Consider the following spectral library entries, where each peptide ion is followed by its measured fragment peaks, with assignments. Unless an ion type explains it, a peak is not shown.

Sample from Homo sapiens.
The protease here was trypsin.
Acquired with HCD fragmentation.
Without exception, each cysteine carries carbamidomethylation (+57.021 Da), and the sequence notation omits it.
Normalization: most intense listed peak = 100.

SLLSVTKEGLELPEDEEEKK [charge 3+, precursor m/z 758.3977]
102.055,4% [imm. E]
129.102,19% [y1-H2O]
147.113,10% [y1]
159.112,3% [int. SV-CO]
173.128,100% [a2]
187.107,4% [int. SV]
199.108,3% [int. PE-CO]
201.123,89% [b2]
227.102,4% [int. PE]
275.207,9% [y2]
300.190,14% [int. LSV]
404.250,8% [y3]
493.224,7% [y8-H2O++]
502.232,76% [y8++]
558.774,11% [y9++]
662.330,10% [y5]
729.252,10% [int. PEDEEE]
777.357,11% [y6]
906.411,15% [y7]
985.439,3% [y8-H2O]
1003.456,86% [y8]
1037.033,30% [y18++]
1116.538,12% [y9]
1157.640,28% [b11]
Confidence in the match: almost certain

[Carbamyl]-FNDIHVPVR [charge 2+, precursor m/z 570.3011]
110.072,89% [imm. H]
120.081,100% [imm. F]
163.086,49% [a1]
175.119,53% [y1]
191.081,18% [b1]
304.187,15% [y5++]
354.214,15% [y3-NH3]
371.240,67% [y3]
420.151,16% [b3]
470.308,36% [y4]
607.369,66% [y5]
720.449,15% [y6]
Confidence in the match: almost certain

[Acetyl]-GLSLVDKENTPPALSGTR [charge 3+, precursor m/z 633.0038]
141.102,4% [int. PA-CO]
169.097,7% [int. PA]
173.128,10% [int. LS-CO]
175.118,6% [y1]
183.112,6% [int. LS-H2O]
185.128,3% [a2]
195.113,3% [b2-H2O]
201.123,8% [int. LS]
213.123,17% [b2]
244.129,4% [int. DK]
272.159,4% [a3]
282.144,61% [b3-H2O]
300.155,14% [b3]
333.187,7% [y3]
351.199,28% [y7++]
395.228,27% [b4-H2O]
399.726,79% [y8++]
413.238,11% [b4]
420.219,22% [y4]
472.241,4% [int. VDKE]
512.308,5% [b5]
533.304,24% [y5]
604.339,24% [y6]
683.380,4% [y7-H2O]
701.391,100% [y7]
733.880,3% [y14-H2O++]
734.378,5% [y14-NH3++]
780.439,3% [y8-H2O]
781.414,3% [y8-NH3]
798.445,53% [y8]
834.430,3% [y16-NH3++]
866.457,3% [b8-H2O]
884.474,6% [b8]
899.495,4% [y9]
995.531,4% [y10-H2O]
996.515,5% [y10-NH3]
998.517,7% [b9]
1013.529,5% [y10]
1081.550,5% [b10-H2O]
1124.558,5% [y11-H2O]
Confidence in the match: almost certain

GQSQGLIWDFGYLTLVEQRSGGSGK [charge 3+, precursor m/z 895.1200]
159.091,5% [imm. W]
169.060,21% [b2-NH3]
186.087,43% [b2]
216.097,13% [int. QS]
255.108,10% [b3-H2O]
256.091,8% [b3-NH3]
273.118,27% [b3]
284.196,5% [int. GLI]
299.171,8% [int. QGL]
302.113,4% [int. WD]
383.166,6% [b4-H2O]
384.149,8% [b4-NH3]
386.202,14% [int. SQGL]
415.196,5% [int. IWD]
441.171,6% [b5-NH3]
492.241,6% [y6]
553.272,8% [b6-H2O]
554.257,10% [b6-NH3]
571.283,7% [b6]
648.343,8% [y7]
666.361,9% [y13++]
667.343,7% [b7-NH3]
684.365,5% [b7]
776.403,25% [y8]
849.942,34% [y16++]
905.441,27% [y9]
907.455,36% [y17++]
991.493,5% [y18-H2O++]
991.988,8% [y18-NH3++]
1000.496,100% [y18++]
1004.509,24% [y10]
1057.039,61% [y19++]
1113.579,15% [y20++]
1117.594,15% [y11]
1142.090,44% [y21++]
1197.612,8% [y22-NH3++]
1206.126,6% [y22++]
1218.641,27% [y12]
1249.643,22% [y23++]
1331.725,16% [y13]
1494.786,5% [y14]
1551.813,10% [y15]
1698.889,4% [y16]
1813.907,4% [y17]
Confidence in the match: almost certain